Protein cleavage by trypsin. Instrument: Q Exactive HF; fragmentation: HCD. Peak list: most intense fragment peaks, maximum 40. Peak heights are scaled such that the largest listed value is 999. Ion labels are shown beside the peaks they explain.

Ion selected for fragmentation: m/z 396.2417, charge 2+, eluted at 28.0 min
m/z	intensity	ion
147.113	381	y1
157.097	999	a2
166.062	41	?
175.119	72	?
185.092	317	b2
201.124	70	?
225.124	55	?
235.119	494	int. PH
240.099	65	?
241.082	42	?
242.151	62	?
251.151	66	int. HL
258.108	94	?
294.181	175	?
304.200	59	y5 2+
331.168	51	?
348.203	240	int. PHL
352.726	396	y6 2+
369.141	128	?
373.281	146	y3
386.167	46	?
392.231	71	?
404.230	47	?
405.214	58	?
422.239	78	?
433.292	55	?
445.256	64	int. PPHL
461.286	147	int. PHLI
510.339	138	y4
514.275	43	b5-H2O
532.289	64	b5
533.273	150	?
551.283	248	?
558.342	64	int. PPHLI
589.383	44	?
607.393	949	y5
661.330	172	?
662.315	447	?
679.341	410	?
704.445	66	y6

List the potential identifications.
{"SPPHLIK": "99%"}

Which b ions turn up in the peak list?
b2 and b5.

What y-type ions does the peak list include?
y1, y3, y4, y5 and y6.